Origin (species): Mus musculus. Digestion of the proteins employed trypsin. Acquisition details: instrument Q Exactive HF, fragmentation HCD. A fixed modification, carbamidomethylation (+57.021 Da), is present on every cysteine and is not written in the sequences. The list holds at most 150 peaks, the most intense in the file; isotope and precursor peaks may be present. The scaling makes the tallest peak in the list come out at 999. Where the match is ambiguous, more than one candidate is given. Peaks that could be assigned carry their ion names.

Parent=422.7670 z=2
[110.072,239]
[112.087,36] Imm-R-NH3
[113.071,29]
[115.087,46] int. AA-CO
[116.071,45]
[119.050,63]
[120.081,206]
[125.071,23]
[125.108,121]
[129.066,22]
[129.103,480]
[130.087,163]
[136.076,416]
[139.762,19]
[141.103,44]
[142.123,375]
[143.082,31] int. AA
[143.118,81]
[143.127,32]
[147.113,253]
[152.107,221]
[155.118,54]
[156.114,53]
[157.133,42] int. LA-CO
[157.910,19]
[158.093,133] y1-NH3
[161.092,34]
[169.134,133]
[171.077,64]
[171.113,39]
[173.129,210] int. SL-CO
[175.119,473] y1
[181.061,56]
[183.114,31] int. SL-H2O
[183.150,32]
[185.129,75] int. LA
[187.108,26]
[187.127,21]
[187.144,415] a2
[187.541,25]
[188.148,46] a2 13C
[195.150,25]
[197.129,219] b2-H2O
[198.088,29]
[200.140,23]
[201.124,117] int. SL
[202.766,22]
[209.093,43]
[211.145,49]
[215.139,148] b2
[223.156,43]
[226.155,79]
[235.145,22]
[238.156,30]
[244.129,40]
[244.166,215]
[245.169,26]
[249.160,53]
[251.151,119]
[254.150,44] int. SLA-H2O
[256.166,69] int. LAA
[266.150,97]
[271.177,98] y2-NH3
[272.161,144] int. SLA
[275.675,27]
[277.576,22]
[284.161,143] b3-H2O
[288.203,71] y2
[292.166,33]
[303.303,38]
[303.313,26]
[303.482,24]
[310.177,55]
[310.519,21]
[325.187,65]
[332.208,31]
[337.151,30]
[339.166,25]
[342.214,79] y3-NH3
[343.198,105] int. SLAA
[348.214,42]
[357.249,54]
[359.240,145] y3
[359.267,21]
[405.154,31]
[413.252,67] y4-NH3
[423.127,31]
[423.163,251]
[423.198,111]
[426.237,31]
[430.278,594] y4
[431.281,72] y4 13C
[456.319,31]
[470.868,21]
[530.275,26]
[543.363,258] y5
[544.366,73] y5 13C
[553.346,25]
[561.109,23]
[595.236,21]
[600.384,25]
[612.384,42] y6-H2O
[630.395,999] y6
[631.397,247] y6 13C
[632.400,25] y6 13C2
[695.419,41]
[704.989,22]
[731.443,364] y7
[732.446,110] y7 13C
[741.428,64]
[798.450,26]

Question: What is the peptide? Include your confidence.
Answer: LTSLAALR
Reliability: very strong
Alternatives: none in contention

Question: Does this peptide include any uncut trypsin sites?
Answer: Zero missed sites.

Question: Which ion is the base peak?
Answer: m/z 630.395 is labelled y6, which refers to the last 6 residues (SLAALR), charge 1+.